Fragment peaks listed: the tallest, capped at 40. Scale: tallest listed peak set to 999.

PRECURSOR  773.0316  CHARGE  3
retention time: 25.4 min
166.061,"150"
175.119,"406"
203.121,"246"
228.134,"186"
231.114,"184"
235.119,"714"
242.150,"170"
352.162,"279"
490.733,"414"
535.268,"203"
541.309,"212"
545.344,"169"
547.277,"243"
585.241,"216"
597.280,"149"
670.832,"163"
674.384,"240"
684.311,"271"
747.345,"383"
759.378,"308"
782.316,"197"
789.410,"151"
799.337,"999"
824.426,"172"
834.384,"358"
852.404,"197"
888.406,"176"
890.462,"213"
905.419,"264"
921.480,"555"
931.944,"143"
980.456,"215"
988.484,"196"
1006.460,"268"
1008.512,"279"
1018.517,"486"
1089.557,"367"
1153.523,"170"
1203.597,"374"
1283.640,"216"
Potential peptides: {"AGVNNSASEFHNAGATDESALVR": 0.99}
Modifications: none | Molecular formula: C95H149N31O37 | Precursor error: -0.0 ppm | Intensity explained: 26% | Backbone bonds with an ion: 11 of 22 | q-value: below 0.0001 | Taxon: Echinococcus multilocularis | Neutral mass: 2316.073 Da
Assignments: 175.119 -> y1+, 228.134 -> b3+, 545.344 -> y5+, 670.832 -> y13++, 674.384 -> y6+, 789.410 -> y7+, 852.404 -> y16++, 890.462 -> y8+, 1018.517 -> y10+, 1089.557 -> y11+, 1203.597 -> y12+

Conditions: The specimen is from Echinococcus multilocularis. Digestion was done with trypsin. Ion dissociation was performed by HCD.